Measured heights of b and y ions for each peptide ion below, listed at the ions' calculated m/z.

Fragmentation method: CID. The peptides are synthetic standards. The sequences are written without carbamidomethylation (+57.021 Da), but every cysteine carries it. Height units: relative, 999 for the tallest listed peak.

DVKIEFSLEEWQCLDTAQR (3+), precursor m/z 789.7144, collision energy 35
(1077.020 999) y17++
(718.317 278) y11++
(590.289 185) y5
(703.373 185) y6
(752.870 185) b12++
(946.940 185) b15++
(863.404 148) y7
(688.840 130) b11++
(889.427 130) b14++
(991.463 130) y8
(997.464 130) b16++
(774.859 111) y12++
(1061.551 111) b9
(475.262 92) y4
(832.885 92) b13++
(1097.012 92) b18++
(1190.594 92) b10
(585.324 74) b5
(374.215 55) y3
(432.206 55) y7++
(496.235 55) y8++
(589.275 55) y9++
(595.801 55) b10++
(732.393 55) b6
(956.431 55) y15++
(1032.983 55) b17++
(1177.542 55) y9
(303.178 37) y2
(343.198 37) b3
(818.375 37) y13++
(819.425 37) b7
(891.909 37) y14++
(932.509 37) b8
(1012.973 37) y16++
(1376.673 37) b11
(352.190 19) y6++
(466.758 19) b8++
(653.796 19) y10++
(1126.554 19) y18++
(1306.584 19) y10

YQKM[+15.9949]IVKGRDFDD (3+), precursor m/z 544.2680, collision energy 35
(670.337 999) y11++
(532.772 537) y9++
(724.290 209) y6
(511.167 179) y4
(606.290 149) y10++
(852.385 149) y7
(734.367 119) y12++
(292.129 104) b2
(618.332 104) b10++
(749.380 89) b12++
(426.696 60) y7++
(476.230 45) y8++
(779.412 45) b6
(396.140 30) y3
(454.257 30) b7++
(667.268 30) y5
(680.344 30) b5
(691.866 30) b11++

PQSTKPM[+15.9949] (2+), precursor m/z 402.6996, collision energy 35
(579.281 999) y5
(226.119 410) b2
(263.106 140) y2
(707.339 90) y6
(492.249 70) y4
(313.151 60) b3
(354.173 60) y6++
(542.293 50) b5
(391.201 30) y3
(166.053 10) y1
(414.198 10) b4

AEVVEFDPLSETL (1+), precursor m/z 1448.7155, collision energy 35
(1216.573 999) b11
(1317.621 889) b12
(659.361 719) y6
(1000.499 539) b9
(1087.531 450) b10
(790.362 260) b7
(774.388 220) y7
(1050.499 130) y9
(1149.567 130) y10
(528.266 100) b5
(921.456 80) y8
(1248.636 60) y11
(675.335 40) b6
(887.415 40) b8
(1377.678 20) y12

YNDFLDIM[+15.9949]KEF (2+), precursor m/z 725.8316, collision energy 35
(643.292 999) b10++
(798.370 280) y6
(570.259 170) y4
(683.343 140) y5
(911.454 140) y7
(653.293 130) b5
(1173.550 130) y9
(578.771 100) b9++
(768.320 100) b6
(393.140 90) b3
(423.224 80) y3
(1058.523 80) y8
(1156.534 80) b9
(278.114 70) b2
(881.404 70) b7
(1285.577 70) b10
(540.209 60) b4
(1028.439 50) b8
(587.278 30) y9++
(295.129 20) y2
(529.765 20) y8++
(644.300 20) y10++
(1287.593 10) y10

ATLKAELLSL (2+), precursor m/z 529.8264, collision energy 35
(840.519 999) b8
(464.279 739) b9++
(219.134 529) y2
(727.435 190) b7
(927.551 190) b9
(614.351 130) b6
(420.763 110) b8++
(445.302 100) y4
(332.218 90) y3
(173.092 80) b2
(886.561 70) y8
(414.271 50) b4
(485.308 40) b5
(645.382 40) y6
(773.477 40) y7
(443.784 30) y8++
(494.308 20) y9++
(574.345 20) y5

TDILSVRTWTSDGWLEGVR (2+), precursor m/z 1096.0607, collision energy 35
(988.023 999) y17++
(816.436 609) y7
(1375.685 500) b12
(1406.670 50) y12
(931.463 40) y8
(1860.913 40) b16
(1861.956 40) y16
(1072.579 30) b9
(331.209 20) y3
(785.452 20) b7
(874.939 20) y15++
(1018.495 20) y9
(1119.543 20) y10
(1305.622 20) y11
(1731.870 20) b15
(781.889 10) y13++
(886.499 10) b8

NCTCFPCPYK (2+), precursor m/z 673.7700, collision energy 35
(664.312 999) y5
(1072.459 200) y8
(971.411 190) y7
(616.748 150) y9++
(811.381 120) y6
(407.229 110) y3
(275.081 60) b2
(376.129 60) b3
(1200.427 60) b9
(567.260 50) y4
(940.311 50) b7
(536.159 40) b4
(683.228 20) b5

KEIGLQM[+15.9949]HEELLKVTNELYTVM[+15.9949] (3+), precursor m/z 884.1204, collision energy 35
(1243.154 999) b21++
(1143.096 792) b19++
(1193.620 436) b20++
(1061.564 402) b18++
(1005.022 126) b17++
(783.421 103) b13++
(719.374 92) b12++
(832.956 92) b14++
(940.501 80) b16++
(529.233 69) y4
(366.169 57) y3
(784.916 57) y13++
(1211.573 46) b10
(642.317 34) y5
(720.394 34) y12++
(265.122 23) y2
(541.334 23) b5
(606.290 23) b10++
(663.852 23) y11++
(771.359 23) y6
(1112.055 23) y18++
(1213.613 23) y10
(986.450 11) y8
(1082.530 11) b9
(1085.518 11) y9
(1197.108 11) y20++
(1326.697 11) y11

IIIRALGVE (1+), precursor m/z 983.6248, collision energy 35
(836.572 999) b8
(737.503 300) b7
(496.361 290) b4
(757.457 110) y7
(567.398 100) b5
(680.482 70) b6
(644.373 50) y6
(870.541 50) y8